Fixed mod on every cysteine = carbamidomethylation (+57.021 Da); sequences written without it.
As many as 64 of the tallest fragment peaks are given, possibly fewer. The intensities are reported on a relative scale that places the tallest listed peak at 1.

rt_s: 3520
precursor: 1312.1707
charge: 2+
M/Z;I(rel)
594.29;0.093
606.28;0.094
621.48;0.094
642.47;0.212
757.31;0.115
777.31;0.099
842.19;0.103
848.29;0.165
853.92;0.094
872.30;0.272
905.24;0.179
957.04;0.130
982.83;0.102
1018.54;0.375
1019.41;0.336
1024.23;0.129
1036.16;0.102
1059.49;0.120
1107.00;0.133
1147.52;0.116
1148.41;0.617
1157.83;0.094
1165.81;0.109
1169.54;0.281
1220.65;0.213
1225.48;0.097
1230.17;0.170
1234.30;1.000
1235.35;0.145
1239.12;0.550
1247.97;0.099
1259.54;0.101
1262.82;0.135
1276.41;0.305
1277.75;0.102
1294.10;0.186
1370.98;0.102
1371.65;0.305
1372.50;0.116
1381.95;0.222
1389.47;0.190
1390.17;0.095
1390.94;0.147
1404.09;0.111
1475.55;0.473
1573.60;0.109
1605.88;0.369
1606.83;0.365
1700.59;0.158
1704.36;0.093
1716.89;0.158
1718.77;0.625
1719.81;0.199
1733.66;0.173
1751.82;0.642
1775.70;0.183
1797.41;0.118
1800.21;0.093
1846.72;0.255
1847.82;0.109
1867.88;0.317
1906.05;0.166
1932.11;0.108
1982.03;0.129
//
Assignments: 606.28 y6, 642.47 b6, 757.31 b7, 777.31 y8, 848.29 y9, 872.30 b8, 905.24 y10, 1018.54 y11, 1147.52 y12, 1148.41 b10, 1169.54 y22++, 1234.30 y13 or y23++, 1239.12 b24++, 1259.54 b11-NH3, 1262.82 y24++, 1276.41 b11, 1371.65 b12-H2O, 1372.50 b12-H2O M+1, 1389.47 b12, 1475.55 y15, 1605.88 b14, 1606.83 b14 M+1, 1700.59 b15-H2O, 1718.77 b15, 1719.81 b15 M+1, 1751.82 y17, 1775.70 b16, 1846.72 b17, 1847.82 b17 M+1, 1982.03 y19
Leading candidate: VGELKDDDFEKISELGAGNGGVVFK
Probability correct: 99%
Precursor mass error: +3.5 ppm
Cleavages seen: 15 of 24
Source protein: Dual specificity mitogen-activated protein kinase kinase 1 (MAP2K1, Q02750)
Location: 60-84
Species: Homo sapiens
Measured neutral mass: 2622.327 Da

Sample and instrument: The sample originates from Homo sapiens. The peptides result from digestion with trypsin. The measurements were made on LTQ Orbitrap Velos. MS2 resolution: low (0.5 m/z tolerance).